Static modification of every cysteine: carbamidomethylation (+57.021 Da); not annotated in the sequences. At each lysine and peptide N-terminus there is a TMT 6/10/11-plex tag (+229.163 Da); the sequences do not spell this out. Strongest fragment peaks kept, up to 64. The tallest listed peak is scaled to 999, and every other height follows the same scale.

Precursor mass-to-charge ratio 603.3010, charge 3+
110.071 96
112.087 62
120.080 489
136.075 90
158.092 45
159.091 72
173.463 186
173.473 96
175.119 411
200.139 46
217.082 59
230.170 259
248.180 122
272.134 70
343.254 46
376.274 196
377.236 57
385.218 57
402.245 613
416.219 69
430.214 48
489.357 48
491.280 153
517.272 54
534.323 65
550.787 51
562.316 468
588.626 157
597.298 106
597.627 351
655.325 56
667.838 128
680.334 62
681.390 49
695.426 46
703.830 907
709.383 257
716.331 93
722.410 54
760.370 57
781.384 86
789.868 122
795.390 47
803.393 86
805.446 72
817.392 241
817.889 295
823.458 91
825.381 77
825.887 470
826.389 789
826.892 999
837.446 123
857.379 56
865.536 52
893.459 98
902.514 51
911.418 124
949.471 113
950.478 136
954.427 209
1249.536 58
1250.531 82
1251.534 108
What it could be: unknown
Observed mass: 1806.881 Da

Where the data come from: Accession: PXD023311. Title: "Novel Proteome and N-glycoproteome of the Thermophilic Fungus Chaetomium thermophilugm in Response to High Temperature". Derived from Thermochaetoides thermophila. The sample: strain: CGMCC 3.17990; material: mycelium; medium: CCM medium; time: 3 days growth; temperature: 30, 50 and 55 °C mixed in one TMT set; fraction: 18. The peptides come from proteins digested with trypsin. Recorded with HCD fragmentation (instrument: Q Exactive Plus).